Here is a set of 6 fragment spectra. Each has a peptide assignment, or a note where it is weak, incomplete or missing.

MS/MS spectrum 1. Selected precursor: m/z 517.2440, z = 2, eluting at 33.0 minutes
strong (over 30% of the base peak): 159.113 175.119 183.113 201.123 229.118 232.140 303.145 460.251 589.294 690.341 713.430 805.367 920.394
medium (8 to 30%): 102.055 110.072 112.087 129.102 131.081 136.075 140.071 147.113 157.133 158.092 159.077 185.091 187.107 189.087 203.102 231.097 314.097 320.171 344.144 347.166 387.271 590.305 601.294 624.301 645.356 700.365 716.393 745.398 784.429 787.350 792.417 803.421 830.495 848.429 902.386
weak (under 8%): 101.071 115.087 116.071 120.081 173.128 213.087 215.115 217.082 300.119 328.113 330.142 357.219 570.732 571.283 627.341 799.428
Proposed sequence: LDDTELN(+0.98)GR
P(correct): 0.99
Explained peaks: 175.119: y1, 232.140: y2, 347.166: y3, 460.251: y4, 589.294: y5, 690.341: y6, 805.367: y7, 920.394: y8, 229.118: b2, 344.144: b3, 158.092: y1-NH3, 215.115: y2-NH3, 330.142: y3-NH3, 571.283: y5-H2O, 787.350: y7-H2O, 902.386: y8-H2O, 201.123: a2, 189.087: internal-DT-CO, 203.102: internal-TE-CO, 213.087: internal-TE-H2O, 217.082: internal-DT, 231.097: internal-TE, 102.055: imm(E), 112.087: imm(R-NH3)

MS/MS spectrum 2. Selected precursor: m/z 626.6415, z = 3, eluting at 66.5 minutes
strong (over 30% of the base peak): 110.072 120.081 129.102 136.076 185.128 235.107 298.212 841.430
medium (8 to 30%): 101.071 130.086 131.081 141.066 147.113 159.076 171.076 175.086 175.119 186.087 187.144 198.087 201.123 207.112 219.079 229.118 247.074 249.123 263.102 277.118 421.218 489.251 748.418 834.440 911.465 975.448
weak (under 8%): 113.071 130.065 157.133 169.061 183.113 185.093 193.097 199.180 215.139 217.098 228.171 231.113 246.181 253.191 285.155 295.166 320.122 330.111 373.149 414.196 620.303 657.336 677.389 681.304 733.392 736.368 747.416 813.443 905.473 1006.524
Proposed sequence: DFGQVEVKPEM(+15.99)IGHYL
P(correct): 0.40
Explained peaks: 295.166: y2, 489.251: y4, 975.448: y8, 263.102: b2, 320.122: b3, 911.465: y8-CH4SO, 657.336: y11-H2O++, 235.107: a2, 285.155: internal-GQV, 414.196: internal-GQVE, 681.304: internal-PEM(+15.99)IGH, 101.071: imm(Q), 110.072: imm(H), 120.081: imm(F), 136.076: imm(Y)

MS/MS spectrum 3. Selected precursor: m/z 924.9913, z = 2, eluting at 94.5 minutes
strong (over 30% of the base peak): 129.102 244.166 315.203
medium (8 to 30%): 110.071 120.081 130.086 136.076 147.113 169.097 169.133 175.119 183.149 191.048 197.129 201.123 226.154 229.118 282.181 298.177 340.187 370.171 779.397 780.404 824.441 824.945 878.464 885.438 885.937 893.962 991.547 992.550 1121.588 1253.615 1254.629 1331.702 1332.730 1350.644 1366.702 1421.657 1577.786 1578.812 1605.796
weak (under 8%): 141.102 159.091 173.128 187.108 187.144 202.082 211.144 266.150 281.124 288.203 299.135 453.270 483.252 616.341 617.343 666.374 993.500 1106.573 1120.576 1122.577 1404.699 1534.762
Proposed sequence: NSPAIIFIDEIDAIAPK with a sodium ion in place of a proton (+21.982 Da) (unlocalised)
P(correct): 0.90
Explained peaks: 147.113: y1, 244.166: y2, 315.203: y3, 1106.573: y10, 1253.615: y11, 1366.702: y12, 824.441: y15++, 202.082: b2, 299.135: b3, 370.171: b4, 483.252: b5, 993.500: b9, 1350.644: b12, 1534.762: b14, 1605.796: b15, 129.102: y1-H2O, 130.086: y1-NH3, 226.154: y2-H2O, 298.177: y3-NH3, 281.124: b3-H2O, 282.181: internal-PAI, 120.081: imm(F), 824.945: y15++ 13C, 1254.629: y11 13C

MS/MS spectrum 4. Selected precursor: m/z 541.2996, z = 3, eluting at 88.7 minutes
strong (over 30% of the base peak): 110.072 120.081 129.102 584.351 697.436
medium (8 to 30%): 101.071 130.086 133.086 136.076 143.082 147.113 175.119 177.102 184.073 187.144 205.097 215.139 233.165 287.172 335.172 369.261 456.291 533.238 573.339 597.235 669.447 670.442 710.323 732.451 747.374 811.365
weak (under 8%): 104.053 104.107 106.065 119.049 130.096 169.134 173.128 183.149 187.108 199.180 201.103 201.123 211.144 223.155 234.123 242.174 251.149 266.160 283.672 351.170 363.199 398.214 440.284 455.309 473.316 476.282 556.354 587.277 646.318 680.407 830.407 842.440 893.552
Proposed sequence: RIVSQLLTLMDGM(+15.99)K via the M+1 peak
P(correct): 0.70
Other contenders: RIVSQLLTLM(+15.99)DGMK via the M+1 peak [0.25]
Positional isomers that this scan does not fully resolve.
Explained peaks under the best match: 147.113: y1, 351.170: y3, 597.235: y5, 710.323: y6, 811.365: y7, 369.261: b3, 456.291: b4, 584.351: b5, 697.436: b6, 129.102: y1-H2O, 130.086: y1-NH3, 287.172: y3-CH4SO, 533.238: y5-CH4SO, 646.318: y6-CH4SO, 747.374: y7-CH4SO, 283.672: b5-H2O++, 680.407: b6-NH3, 893.552: b8-H2O, 556.354: a5, 101.071: imm(Q), 104.053: imm(M)

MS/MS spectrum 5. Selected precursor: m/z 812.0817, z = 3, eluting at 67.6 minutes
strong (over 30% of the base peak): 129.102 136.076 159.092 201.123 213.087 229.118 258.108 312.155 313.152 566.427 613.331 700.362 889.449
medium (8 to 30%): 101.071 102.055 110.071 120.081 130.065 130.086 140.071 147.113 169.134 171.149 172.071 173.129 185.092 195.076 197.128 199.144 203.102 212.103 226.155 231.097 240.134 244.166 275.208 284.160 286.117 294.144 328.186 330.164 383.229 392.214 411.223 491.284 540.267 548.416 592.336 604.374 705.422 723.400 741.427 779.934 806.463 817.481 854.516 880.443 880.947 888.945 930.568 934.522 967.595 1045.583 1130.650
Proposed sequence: ETVVEVPNTTW(+31.99)TDIGGLESVKK
P(correct): 0.35
Explained peaks: 147.113: y1, 275.208: y2, 817.481: y8, 930.568: y9, 1045.583: y10, 889.449: y16++, 231.097: b2, 330.164: b3, 129.102: y1-H2O, 130.086: y1-NH3, 880.443: y16-H2O++, 880.947: y16-NH3++, 213.087: b2-H2O, 312.155: b3-H2O, 411.223: b4-H2O, 540.267: b5-H2O, 102.055: a1, 203.102: a2, 313.152: internal-PNT, 328.186: internal-VVE, 159.092: imm(W)

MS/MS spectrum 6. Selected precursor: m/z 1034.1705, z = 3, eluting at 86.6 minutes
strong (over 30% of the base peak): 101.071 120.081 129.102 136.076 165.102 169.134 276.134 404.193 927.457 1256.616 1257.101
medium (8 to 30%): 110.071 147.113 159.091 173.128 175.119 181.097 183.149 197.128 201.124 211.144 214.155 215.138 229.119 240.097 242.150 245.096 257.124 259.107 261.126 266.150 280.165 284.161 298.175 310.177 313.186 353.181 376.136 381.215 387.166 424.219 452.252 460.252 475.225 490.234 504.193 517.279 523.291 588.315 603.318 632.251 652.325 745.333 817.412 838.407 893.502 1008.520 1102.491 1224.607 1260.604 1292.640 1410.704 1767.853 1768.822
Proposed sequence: FQQLAPMM(+15.99)QQIDEISDTVDKLEAAAYK via the M+1 peak
P(correct): 0.40
Other contenders: FQQLAPM(+15.99)MQQIDEISDTVDKLEAAAYK via the M+1 peak [0.40]; FQQLAPM(+15.99)MQ(+0.98)QIDEISDTVDKLEAAAYK [0.10]; FQQLAPM(+15.99)MQQ(+0.98)IDEISDTVDKLEAAAYK [0.10]
Explained peaks under the best match: 147.113: y1, 310.177: y2, 381.215: y3, 452.252: y4, 523.291: y5, 652.325: y6, 893.502: y8, 1008.520: y9, 1410.704: y13, 1767.853: y16, 1256.616: y22++, 276.134: b2, 404.193: b3, 517.279: b4, 588.315: b5, 1224.607: b21++, 129.102: y1-H2O, 259.107: b2-NH3, 387.166: b3-NH3, 313.186: internal-QLA, 376.136: internal-PMM(+15.99), 504.193: internal-PMM(+15.99)Q, 632.251: internal-PMM(+15.99)QQ, 745.333: internal-PMM(+15.99)QQI, 101.071: imm(Q), 120.081: imm(F), 136.076: imm(Y)

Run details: The sample was prepared from Drosophila melanogaster. Proteins were subjected to digestion with trypsin. The mass spectrometer used was Q Exactive, with HCD as the fragmentation method.